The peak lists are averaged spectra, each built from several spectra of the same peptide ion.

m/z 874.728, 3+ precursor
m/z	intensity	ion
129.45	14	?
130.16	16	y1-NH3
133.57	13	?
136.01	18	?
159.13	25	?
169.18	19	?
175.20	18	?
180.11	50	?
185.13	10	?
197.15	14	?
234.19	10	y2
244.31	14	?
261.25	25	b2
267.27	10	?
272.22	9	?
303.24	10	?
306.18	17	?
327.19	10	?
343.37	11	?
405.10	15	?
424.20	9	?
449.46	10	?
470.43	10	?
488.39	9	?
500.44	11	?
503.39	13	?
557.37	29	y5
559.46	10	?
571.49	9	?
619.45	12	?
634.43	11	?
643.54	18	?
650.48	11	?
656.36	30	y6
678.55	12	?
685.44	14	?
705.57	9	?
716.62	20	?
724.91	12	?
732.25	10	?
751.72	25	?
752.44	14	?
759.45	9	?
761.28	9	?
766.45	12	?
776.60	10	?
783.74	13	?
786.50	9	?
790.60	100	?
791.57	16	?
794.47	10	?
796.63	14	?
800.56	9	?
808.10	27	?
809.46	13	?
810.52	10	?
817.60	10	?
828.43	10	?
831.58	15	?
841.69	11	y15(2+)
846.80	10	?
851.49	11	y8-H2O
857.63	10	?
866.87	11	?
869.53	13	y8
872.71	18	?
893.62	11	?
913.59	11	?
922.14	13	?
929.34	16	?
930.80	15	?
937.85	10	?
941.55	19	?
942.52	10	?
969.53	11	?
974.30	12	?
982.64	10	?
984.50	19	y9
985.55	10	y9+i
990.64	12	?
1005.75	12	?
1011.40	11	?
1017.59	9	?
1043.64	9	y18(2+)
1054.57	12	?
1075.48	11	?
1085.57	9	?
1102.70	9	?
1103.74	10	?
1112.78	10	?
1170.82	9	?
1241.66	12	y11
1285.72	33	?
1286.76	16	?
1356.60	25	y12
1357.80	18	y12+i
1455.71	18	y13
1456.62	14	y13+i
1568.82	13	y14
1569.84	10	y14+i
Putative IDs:
#1 LM(+15.99)FEDEC(+57.02)ILVDEQDNVVGHESK | secure, 99%
PTMs: oxidation on M2 and carbamidomethylation on C7
Calculated mass: 2621.1625 Da
Matched intensity: 20%
Cleavages seen: 12 of 21

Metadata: Species of origin: Zea mays. Peptide fragmentation: HCD. Low-resolution MS/MS; allow 0.5 m/z on fragment masses.